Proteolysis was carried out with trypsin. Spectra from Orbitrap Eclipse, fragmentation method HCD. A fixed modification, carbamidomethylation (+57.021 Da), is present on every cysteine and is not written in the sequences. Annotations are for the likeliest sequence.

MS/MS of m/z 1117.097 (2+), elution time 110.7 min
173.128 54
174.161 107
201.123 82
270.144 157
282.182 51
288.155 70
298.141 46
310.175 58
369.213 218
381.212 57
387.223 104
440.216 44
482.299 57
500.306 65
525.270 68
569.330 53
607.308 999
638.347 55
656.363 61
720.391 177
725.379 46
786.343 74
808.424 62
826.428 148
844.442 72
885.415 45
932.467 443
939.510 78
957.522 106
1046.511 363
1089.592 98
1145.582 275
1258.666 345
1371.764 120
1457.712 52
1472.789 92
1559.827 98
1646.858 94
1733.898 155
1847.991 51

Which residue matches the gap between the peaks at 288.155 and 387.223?
gap=99.068; residue=valine (V); residue mass=99.068

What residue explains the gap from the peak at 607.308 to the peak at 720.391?
They sit 113.083 apart, and that matches leucine or isoleucine (L/I) (residue mass 113.084).

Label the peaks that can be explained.
| m/z | ion |
|---|---|
| 173.13 | a2 |
| 201.12 | b2 |
| 270.14 | b3-H2O |
| 288.16 | b3 |
| 298.14 | int(PEA) |
| 310.18 | y2 |
| 369.21 | b4-H2O |
| 381.21 | y3 |
| 387.22 | b4 |
| 482.30 | b5-H2O |
| 500.31 | b5 |
| 569.33 | b6-H2O |
| 607.31 | y5 |
| 656.36 | b7-H2O |
| 720.39 | y6 |
| 844.44 | b9-H2O |
| 932.47 | y8 |
| 957.52 | b10-H2O |
| 1046.51 | y9 |
| 1145.58 | y10 |
| 1258.67 | y11 |
| 1472.79 | y13 |
| 1559.83 | y14 |
| 1646.86 | y15 |
| 1733.90 | y16 |

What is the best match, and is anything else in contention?
SLSVLSSSTIIVNPDIPEAYK (confidence 99%)